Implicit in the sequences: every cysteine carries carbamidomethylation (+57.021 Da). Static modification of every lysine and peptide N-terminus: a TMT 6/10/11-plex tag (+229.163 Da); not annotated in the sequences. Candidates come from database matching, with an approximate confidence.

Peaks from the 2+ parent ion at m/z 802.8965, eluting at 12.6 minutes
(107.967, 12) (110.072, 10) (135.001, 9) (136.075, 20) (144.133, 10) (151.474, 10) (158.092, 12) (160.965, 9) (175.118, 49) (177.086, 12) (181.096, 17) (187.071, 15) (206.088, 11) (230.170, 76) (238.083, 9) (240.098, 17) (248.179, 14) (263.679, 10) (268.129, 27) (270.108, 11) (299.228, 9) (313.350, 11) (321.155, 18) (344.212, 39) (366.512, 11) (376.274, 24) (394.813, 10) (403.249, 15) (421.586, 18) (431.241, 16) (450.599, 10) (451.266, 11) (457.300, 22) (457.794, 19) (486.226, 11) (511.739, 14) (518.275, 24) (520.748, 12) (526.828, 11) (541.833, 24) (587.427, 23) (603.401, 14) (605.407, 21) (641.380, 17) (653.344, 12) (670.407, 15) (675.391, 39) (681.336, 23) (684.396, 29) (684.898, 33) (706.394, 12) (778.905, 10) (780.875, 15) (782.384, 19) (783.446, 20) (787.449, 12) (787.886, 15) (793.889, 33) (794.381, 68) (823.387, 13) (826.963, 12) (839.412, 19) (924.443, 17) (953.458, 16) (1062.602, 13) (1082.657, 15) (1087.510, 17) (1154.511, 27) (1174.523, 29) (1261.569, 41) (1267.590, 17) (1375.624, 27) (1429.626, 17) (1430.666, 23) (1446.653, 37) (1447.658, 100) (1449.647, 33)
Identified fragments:
175.118: y1
451.266: y3
823.387: y7
924.443: y8
1087.510: y9
1174.523: y10
1261.569: y11
344.212: b1
431.241: b2
518.275: b3
681.336: b4
782.384: b5
839.412: b6
953.458: b7
1154.511: b9
1267.590: b10
1430.666: b11
158.092: y1-NH3
321.155: y2-NH3
403.249: a2
653.344: a4
793.889: parent-H2O²⁺
794.381: parent-NH3²⁺
136.075: Y immonium
230.170: cleaved tag
Proposed sequence: NSSYTGNSNLYR
Confidence in the match: very strong, 99%
Modified residues: only the fixed ones | Calculated monoisotopic mass: 1603.7793 Da | Mass error: -0.6 ppm | Protein's organism: Gallus gallus | Neutral mass: 1603.778 Da | Residues whose order the peaks leave open: S8-N9

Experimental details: The sample comes from Gallus gallus. Conditions of this sample: strain: specific-pathogen-free chicken; material: bursa of Fabricius; fraction: 8. The peptides come from proteins digested with trypsin. MS instrument: Q Exactive Plus | fragmentation: HCD.